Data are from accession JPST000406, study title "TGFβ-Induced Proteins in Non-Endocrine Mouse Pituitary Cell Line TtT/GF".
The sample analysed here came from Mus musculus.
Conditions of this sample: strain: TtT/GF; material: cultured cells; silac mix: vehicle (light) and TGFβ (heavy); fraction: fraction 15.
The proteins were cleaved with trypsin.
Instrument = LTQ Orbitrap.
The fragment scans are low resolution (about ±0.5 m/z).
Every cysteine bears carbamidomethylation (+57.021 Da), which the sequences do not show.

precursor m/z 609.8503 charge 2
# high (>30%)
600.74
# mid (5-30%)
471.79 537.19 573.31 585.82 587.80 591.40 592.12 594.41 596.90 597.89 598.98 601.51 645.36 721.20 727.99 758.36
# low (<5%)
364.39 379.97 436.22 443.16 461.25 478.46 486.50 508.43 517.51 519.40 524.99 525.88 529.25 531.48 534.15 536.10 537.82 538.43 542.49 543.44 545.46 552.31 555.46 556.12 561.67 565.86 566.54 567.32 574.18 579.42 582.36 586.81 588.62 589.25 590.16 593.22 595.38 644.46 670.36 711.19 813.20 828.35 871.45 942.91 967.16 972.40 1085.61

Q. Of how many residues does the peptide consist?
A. A total of 10 residues.

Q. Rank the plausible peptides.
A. EFAILHQNLK(+6.02) - 99%

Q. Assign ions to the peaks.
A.
b4-H2O 443.16
b4 461.25
y4 508.43
precursor-H2O++ 600.74
y5 645.36
b6 711.19
y6 758.36
y7 871.45

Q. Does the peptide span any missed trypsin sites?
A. Zero missed sites.